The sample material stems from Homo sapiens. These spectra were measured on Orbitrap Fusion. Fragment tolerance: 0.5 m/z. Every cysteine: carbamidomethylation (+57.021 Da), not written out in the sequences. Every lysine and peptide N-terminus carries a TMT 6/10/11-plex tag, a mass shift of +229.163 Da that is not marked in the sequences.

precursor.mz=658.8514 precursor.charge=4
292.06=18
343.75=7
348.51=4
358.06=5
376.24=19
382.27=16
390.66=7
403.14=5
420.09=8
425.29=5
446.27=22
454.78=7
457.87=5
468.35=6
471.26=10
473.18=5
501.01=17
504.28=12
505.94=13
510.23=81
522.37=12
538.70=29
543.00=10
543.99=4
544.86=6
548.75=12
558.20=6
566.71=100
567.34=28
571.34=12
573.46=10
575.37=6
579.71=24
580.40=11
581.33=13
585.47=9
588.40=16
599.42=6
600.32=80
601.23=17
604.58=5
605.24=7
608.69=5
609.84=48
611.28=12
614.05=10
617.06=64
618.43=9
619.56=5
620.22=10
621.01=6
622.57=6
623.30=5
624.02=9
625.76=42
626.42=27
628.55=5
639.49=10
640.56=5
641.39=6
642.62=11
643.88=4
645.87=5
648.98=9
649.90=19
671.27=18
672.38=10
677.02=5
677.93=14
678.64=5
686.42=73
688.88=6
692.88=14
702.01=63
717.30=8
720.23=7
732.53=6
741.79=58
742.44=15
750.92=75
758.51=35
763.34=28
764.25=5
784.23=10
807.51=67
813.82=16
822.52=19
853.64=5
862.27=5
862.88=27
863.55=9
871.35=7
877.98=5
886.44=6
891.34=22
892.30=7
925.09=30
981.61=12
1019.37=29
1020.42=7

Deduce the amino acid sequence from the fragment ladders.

In neutral form, the 4+ precursor at m/z 658.8514 has a mass of 2631.376 Da.

y ladder, starting at 19.018 for water plus a proton, read from the C-terminus:
y1 376.24: +357.22 = K(+229.16)
y2 504.28: +128.04 = Q
y? 671.27: +166.99 = unidentified residues
y? 784.23: +112.96 = L/I
Gap between the last y ion and the whole peptide (MH+): 1848.15 = unidentified residues

The b series is read from the N-terminus and starts from a proton (1.007):
b1 358.06: +357.05 = Q with the terminal +229.16
b2 471.26: +113.20 = L/I
b3 600.32: +129.06 = E
b4 763.34: +163.02 = Y
b5 891.34: +128.00 = Q
b6 1019.37: +128.03 = Q

Joining the ladders at b 1019.37 and y 784.23: 829.79 = unidentified residues

These steps get as far as QLEYQQ<829.79>L<166.99>QK, leaving the gaps open. L is written for L/I.

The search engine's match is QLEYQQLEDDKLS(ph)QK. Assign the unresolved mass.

LEDDK(tmt) weighs 829.438, for the gap of 829.79.
S(ph) weighs 166.998, for the gap of 166.99.
Peptide mass: 2631.377 Da (calculated).

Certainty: 0.99
Fragment annotation: y4-98(2+) (343.75) | b1 (358.06) | y1 (376.24) | b2 (471.26) | y2 (504.28) | b6(2+) (510.23) | b7(2+) (566.71) | y5(2+) (571.34) | b3 (600.32) | b3+i (601.23) | y3 (671.27) | y3+i (672.38) | y7(2+) or y4-98 (686.42) | y8-98(2+) (702.01) | y8(2+) (750.92) | y9-98(2+) (758.51) | b4 (763.34) | b4+i (764.25) | y4 (784.23) | y9(2+) (807.51) | y10-98(2+) (822.52) | y10(2+) (871.35) | y11-98(2+) (886.44) | b5 (891.34) | b5+i (892.30) | b11(2+) (925.09) | b12(2+) (981.61) | b6 (1019.37) | b6+i (1020.42)